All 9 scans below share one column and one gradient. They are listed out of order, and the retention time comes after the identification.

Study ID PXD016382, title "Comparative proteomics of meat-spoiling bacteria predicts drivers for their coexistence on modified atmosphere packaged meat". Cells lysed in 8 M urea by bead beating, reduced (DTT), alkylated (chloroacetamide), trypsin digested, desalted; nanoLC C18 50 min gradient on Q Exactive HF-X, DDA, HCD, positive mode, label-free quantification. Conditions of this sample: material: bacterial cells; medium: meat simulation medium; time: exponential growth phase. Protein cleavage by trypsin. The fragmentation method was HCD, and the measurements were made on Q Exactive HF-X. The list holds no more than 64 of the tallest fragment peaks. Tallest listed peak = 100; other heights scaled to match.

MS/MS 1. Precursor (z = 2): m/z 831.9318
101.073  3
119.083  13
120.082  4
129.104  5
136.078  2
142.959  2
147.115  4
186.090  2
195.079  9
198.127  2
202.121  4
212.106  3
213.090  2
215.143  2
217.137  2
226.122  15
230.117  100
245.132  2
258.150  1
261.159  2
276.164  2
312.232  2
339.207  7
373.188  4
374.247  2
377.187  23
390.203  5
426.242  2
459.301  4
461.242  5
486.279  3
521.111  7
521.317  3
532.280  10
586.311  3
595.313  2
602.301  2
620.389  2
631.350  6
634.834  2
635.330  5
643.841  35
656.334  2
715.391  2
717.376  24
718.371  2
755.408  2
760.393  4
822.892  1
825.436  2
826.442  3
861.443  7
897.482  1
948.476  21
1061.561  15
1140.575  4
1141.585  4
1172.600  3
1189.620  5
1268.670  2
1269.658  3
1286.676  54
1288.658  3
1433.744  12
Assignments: y1+ +K at 147.12, y3+ +NE at 390.20, y4+ +A at 461.24, y5+ +A at 532.28, y6+ +V at 631.35, y7+ +E at 760.39, y8+ +T at 861.44, y9+ +S at 948.48, y10+ +L at 1061.56, y11+ +Q at 1189.62, y11++ at 595.31, y12+ +P at 1286.68, y12++ at 643.84, y13+ +F at 1433.74, y13++ at 717.38, b2+ +TQ at 230.12, b3+ +F at 377.19, b5+ +PQ at 602.30, b6+ +L at 715.39, y1-H2O+ at 129.10, y2-H2O+ at 258.15, y11-NH3+ at 1172.60, y11-H2O++ at 586.31, y12-H2O+ at 1268.67, y12-NH3+ at 1269.66, y12-H2O++ at 634.83, y12-NH3++ at 635.33, b2-H2O+ at 212.11, b2-NH3+ at 213.09, a2+ at 202.12, int(AN) at 186.09, int(PQ-CO) at 198.13, int(FP-CO) at 217.14, int(PQ) at 226.12, int(FP) at 245.13, int(PQL) at 339.21, int(PQLS) at 426.24, int(FPQL) at 486.28, int(PQLSTE) at 656.33, immonium Q at 101.07, immonium F at 120.08
Leading candidate: TQFPQLSTEVAANEK [0.99]
Recorded at 45.4 min

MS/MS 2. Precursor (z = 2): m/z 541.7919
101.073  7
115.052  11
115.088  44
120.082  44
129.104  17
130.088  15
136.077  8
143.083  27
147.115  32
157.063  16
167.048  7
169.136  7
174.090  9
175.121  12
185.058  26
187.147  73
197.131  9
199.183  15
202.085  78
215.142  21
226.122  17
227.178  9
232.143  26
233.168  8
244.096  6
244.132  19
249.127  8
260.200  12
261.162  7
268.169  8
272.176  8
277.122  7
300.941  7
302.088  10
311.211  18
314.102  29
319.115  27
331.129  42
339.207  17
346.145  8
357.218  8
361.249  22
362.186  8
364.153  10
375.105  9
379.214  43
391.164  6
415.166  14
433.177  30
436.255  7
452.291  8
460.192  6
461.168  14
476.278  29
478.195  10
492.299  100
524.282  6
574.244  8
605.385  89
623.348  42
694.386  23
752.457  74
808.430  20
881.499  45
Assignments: y1+ +R at 175.12, y2+ +G at 232.14, y3+ +F at 379.21, y4+ +L at 492.30, y5+ +I at 605.39, y6+ +F at 752.46, y7+ +E at 881.50, b2+ +SN at 202.09, b3+ +E at 331.13, b4+ +F at 478.20, y3-NH3+ at 362.19, b2-NH3+ at 185.06, b3-NH3+ at 314.10, b4-H2O+ at 460.19, b4-NH3+ at 461.17, a2+ at 174.09, int(IL-CO) at 199.18, int(IL) at 227.18, int(FI-CO) at 233.17, int(NE) at 244.10, int(EF-CO) at 249.13, int(FI) at 261.16, int(EF) at 277.12, int(NEF) at 391.16, immonium F at 120.08
Leading candidate: SNEFILFGR [0.99]
Recorded at 55.0 min

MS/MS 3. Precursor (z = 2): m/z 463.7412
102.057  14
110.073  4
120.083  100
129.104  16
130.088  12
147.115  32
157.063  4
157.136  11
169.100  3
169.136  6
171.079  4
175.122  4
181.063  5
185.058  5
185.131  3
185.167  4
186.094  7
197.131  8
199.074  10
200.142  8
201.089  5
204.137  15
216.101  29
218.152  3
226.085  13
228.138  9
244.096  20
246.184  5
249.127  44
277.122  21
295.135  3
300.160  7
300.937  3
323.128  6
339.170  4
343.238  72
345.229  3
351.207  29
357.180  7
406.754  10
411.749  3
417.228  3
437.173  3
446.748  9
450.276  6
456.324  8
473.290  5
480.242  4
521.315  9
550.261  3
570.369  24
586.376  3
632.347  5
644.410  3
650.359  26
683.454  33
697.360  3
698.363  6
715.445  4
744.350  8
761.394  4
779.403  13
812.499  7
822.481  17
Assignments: y1+ +K at 147.12, y2+ +G at 204.14, y3+ +F at 351.21, y4+ +V at 450.28, y5+ +A at 521.32, y6+ +E at 650.36, y7+ +E at 779.40, b2+ +FE at 277.12, y1-H2O+ at 129.10, y1-NH3+ at 130.09, y6-H2O+ at 632.35, y7-H2O+ at 761.39, a2+ at 249.13, int(EA) at 201.09, int(EAV) at 300.16, immonium E at 102.06, immonium F at 120.08
Leading candidate: FEEAVFGK [0.99]
Likely interfering peptide: NELNIPVK/2 at m/z 463.78, with b2+ at 244.10, y2+ at 246.18, y3+ at 343.24, b3+ at 357.18, y4+ at 456.32, y5+ at 570.37, y6+ at 683.45, y7+ at 812.50
Recorded at 41.4 min

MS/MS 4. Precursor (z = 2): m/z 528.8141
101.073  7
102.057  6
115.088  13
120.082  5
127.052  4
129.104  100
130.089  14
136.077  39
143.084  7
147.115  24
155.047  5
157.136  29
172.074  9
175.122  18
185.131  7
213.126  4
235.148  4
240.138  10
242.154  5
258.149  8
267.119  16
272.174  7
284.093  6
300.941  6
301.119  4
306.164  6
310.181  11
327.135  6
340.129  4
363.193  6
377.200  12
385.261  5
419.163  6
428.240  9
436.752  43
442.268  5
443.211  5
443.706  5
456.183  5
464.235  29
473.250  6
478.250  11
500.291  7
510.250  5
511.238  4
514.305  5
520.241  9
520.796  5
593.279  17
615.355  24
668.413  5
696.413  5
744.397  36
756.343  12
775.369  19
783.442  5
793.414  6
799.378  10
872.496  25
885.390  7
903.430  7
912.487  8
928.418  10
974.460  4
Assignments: y1+ +R at 175.12, y2+ +P at 272.17, y3+ +I at 385.26, y4+ +E at 514.31, y5+ +T at 615.36, y6+ +E at 744.40, y7+ +K at 872.50, y7++ at 436.75, b2+ +AI at 185.13, b4+ +KE at 442.27, y7-NH3++ at 428.24, b4-NH3++ at 213.13, a2+ at 157.14, immonium E at 102.06
Leading candidate: AIKETEIPR [0.99]
Likely interfering peptide: GNEYDTAMR/2 at m/z 528.73, with b2+ at 172.07, b3+ at 301.12, y2+ at 306.16, y3+ at 377.20, y4+ at 478.25, y5+ at 593.28, y6+ at 756.34, y7+ at 885.39
Recorded at 30.4 min

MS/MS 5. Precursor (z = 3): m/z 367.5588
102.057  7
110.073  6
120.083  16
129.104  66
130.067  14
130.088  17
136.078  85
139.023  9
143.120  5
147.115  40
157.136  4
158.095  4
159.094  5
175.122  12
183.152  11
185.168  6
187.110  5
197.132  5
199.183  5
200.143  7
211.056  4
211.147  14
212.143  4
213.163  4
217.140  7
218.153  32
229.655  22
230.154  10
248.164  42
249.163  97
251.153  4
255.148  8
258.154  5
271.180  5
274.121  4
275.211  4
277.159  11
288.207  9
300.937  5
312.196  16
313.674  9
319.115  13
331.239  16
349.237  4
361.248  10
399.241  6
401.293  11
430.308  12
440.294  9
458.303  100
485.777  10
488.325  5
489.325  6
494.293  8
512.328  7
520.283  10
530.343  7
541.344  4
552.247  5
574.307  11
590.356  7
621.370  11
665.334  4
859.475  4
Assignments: y1+ +K at 147.12, y2+ +A at 218.15, y3+ +I at 331.24, y4+ +V at 430.31, y7+ +DWQ at 859.48, y8++ +K at 494.29, y1-H2O+ at 129.10, y1-NH3+ at 130.09, y2-H2O+ at 200.14, y5-NH3+ at 541.34, y8-NH3++ at 485.78, immonium W at 159.09
Leading candidate: IKDWQVIAK [0.99]
Recorded at 38.9 min

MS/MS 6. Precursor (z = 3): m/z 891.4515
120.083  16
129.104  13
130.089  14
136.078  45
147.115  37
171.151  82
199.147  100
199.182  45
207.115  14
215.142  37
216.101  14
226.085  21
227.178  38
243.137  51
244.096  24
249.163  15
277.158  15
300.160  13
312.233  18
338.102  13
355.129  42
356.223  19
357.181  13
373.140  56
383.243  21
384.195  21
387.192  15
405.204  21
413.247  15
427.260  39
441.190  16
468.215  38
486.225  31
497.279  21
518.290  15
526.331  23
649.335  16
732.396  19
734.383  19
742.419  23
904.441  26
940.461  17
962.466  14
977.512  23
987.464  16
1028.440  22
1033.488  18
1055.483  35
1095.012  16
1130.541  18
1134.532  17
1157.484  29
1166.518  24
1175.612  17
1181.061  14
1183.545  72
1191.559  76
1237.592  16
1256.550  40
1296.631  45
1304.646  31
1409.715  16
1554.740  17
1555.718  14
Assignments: y1+ +K at 147.12, y3+ +HV at 383.24, y5+ +WY at 732.40, y7+ +GD at 904.44, y8+ +E at 1033.49, y9+ +T at 1134.53, y10+ +G at 1191.56, y11+ +I at 1304.65, y13+ +SY at 1554.74, y17++ at 987.46, y19++ +SQ at 1095.01, y20++ +A at 1130.54, y21++ +T at 1181.06, y22++ +L at 1237.59, b2+ +VV at 199.15, b3+ +L at 312.23, y1-H2O+ at 129.10, y1-NH3+ at 130.09, a2+ at 171.15, immonium F at 120.08, immonium Y at 136.08
Leading candidate: VVLTASQGQSFSYIGTEGDWYHVK [0.99]
Likely interfering peptide: ENELIQDYQMIEEK/2 at m/z 891.44, with b2+ at 244.10, b3+ at 373.14, y3+ at 405.20, b4+ at 486.23, y4+ at 518.29, y5+ at 649.34, y7+ at 940.46, y8+ at 1055.48, y9+ at 1183.55, y10+ at 1296.63, y11+ at 1409.72
Recorded at 52.9 min

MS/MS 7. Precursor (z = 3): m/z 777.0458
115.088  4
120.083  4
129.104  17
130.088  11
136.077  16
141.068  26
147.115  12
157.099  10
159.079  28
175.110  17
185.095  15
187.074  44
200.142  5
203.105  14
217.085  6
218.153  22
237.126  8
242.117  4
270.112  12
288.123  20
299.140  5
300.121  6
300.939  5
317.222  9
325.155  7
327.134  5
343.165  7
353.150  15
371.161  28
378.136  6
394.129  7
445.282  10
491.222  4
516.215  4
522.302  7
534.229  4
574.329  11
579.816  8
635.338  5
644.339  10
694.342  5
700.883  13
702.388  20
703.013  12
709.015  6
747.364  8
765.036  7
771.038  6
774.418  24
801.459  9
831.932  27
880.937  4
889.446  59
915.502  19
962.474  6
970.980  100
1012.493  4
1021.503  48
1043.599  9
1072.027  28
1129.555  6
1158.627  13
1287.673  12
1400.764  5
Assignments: y1+ +K at 147.12, y2+ +A at 218.15, y3+ +V at 317.22, y4+ +Q at 445.28, y5+ +E at 574.33, y6+ +Q at 702.39, y7+ +V at 801.46, y8+ +N at 915.50, y9+ +K at 1043.60, y9++ at 522.30, y10+ +D at 1158.63, y10++ at 579.82, y11+ +E at 1287.67, y11++ at 644.34, y12+ +L at 1400.76, y12++ at 700.88, y13++ +F at 774.42, y14++ +D at 831.93, y15++ +D at 889.45, y16++ +Y at 970.98, y17++ +T at 1021.50, y18++ +T at 1072.03, b2+ +AD at 187.07, b3+ +T at 288.12, y1-H2O+ at 129.10, y1-NH3+ at 130.09, y2-H2O+ at 200.14, y11-H2O++ at 635.34, y15-NH3++ at 880.94, y16-NH3++ at 962.47, y17-H2O++ at 1012.49, b3-H2O+ at 270.11, b4-H2O+ at 371.16, b5-H2O+ at 534.23, a2+ at 159.08, precursor-H2O+++ at 771.04, int(TT-CO) at 175.11, int(TT-H2O) at 185.10, int(TT) at 203.11, int(DT) at 217.09, int(DDF) at 378.14, int(YDD) at 394.13, int(DDFL) at 491.22, immonium F at 120.08, immonium Y at 136.08
Leading candidate: ADTTYDDFLEDKNVQEQVAK [0.99]
Recorded at 45.6 min

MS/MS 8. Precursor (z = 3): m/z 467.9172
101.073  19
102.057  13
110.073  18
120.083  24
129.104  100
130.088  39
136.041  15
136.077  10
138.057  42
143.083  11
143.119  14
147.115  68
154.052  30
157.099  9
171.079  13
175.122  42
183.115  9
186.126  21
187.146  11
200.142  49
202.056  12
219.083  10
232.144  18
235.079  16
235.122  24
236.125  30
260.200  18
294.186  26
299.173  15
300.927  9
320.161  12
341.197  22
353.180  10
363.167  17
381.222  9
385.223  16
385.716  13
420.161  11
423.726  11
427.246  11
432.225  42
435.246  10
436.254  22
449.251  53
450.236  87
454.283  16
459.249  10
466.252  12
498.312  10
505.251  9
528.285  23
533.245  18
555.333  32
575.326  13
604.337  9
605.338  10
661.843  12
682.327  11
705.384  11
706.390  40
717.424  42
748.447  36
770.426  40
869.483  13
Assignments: y1+ +K at 147.12, y3+ +GH at 341.20, y4+ +I at 454.28, y5+ +T at 555.33, y7+ +SQ at 770.43, y7++ at 385.72, b2+ +SM[Oxidation] at 235.08, b4+ +QG at 420.16, b5+ +I at 533.25, y1-H2O+ at 129.10, y1-NH3+ at 130.09, y11-H2O++ at 575.33, b2-CH4SO+ at 171.08, a5+ at 505.25, int(QGI) at 299.17, immonium Q at 101.07, immonium H at 110.07
Leading candidate: SM[Oxidation]QGIVSQTIGHK [0.99]
Recorded at 33.1 min

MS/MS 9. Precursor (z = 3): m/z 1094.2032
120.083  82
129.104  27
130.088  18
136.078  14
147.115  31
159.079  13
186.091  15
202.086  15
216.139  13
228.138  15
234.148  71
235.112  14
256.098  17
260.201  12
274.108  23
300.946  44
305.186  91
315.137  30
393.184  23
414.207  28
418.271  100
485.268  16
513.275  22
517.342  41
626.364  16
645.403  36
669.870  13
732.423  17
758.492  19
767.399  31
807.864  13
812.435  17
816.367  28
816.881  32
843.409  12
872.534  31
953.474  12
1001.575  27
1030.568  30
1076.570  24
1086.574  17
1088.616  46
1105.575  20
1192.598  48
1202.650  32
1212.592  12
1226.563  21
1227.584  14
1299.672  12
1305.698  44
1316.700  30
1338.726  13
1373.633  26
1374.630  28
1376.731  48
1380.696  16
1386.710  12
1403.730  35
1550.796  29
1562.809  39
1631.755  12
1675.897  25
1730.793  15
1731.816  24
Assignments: y1+ +K at 147.12, y2+ +S at 234.15, y3+ +A at 305.19, y4+ +L at 418.27, y5+ +V at 517.34, y6+ +Q at 645.40, y7+ +L at 758.49, y8+ +N at 872.53, y9+ +E at 1001.58, y10+ +S at 1088.62, y11+ +N at 1202.65, y12+ +N at 1316.70, y13+ +S at 1403.73, y14+ +F at 1550.80, b2+ +AS at 159.08, b3+ +D at 274.11, b11+ at 1226.56, b12+ +F at 1373.63, b15++ +SNG at 816.37, b16+ +V at 1730.79, y1-H2O+ at 129.10, y1-NH3+ at 130.09, y2-H2O+ at 216.14, y12-NH3+ at 1299.67, y13-NH3+ at 1386.71, y14-NH3++ at 767.40, b3-H2O+ at 256.10, b15-NH3++ at 807.86, int(SN) at 202.09, int(NL) at 228.14, int(FS) at 235.11, immonium F at 120.08, immonium Y at 136.08, b12+ iso1 at 1374.63
Leading candidate: ASDFTGYFSHLFSNGVFSNNSENLQVLASK [0.99]
Recorded at 63.4 min